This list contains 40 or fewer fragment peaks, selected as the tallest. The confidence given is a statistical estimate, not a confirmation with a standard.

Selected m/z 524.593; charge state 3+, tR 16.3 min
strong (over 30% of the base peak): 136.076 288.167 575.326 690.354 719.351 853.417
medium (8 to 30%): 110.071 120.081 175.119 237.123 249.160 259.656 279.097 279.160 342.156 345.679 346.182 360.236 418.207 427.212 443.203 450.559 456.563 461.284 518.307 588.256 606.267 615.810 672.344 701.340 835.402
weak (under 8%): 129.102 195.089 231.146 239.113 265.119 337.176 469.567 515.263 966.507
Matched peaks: {"175.119": "y(1)", "360.236": "y(3)", "461.284": "y(4)", "231.146": "y(4)(2+)", "518.307": "y(5)", "259.656": "y(5)(2+)", "575.326": "y(6)", "288.167": "y(6)(2+)", "690.354": "y(7)", "345.679": "y(7)(2+)", "853.417": "y(8)", "427.212": "y(8)(2+)", "966.507": "y(9)", "615.810": "y(11)(2+)", "456.563": "y(12)(3+)", "342.156": "b(3)", "443.203": "b(4)", "606.267": "b(5)", "719.351": "b(6)", "279.160": "y(6)-H2O(2+)", "672.344": "y(7)-H2O", "835.402": "y(8)-H2O", "418.207": "y(8)-H2O(2+)", "588.256": "b(5)-H2O", "701.340": "b(6)-H2O", "195.089": "int(GH)", "237.123": "int(TY-CO)", "239.113": "int(HT)", "265.119": "int(TY)", "279.097": "int(YD)", "515.263": "int(HTYL)", "110.071": "immonium H", "120.081": "immonium F", "136.076": "immonium Y"}
First choice: FGHTYLYDGGTGKR
Assignment confidence: 99%
Also possible: none close
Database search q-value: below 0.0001; Observed mass: 1570.757 Da; Order not shown by the fragments: F1-G2, G12-K13

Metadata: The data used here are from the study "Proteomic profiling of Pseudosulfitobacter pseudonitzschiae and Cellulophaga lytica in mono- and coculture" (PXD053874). The study covers Cellulophaga lytica and Pseudosulfitobacter pseudonitzschiae. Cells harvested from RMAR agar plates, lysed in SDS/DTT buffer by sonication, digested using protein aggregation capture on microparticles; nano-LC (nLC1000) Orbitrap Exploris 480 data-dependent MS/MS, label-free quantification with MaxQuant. Recorded for this sample: material: cells from agar colonies; medium: RMAR agar (1.2% agar). Digest: trypsin. MS instrument: Orbitrap Exploris 480 | fragmentation: HCD.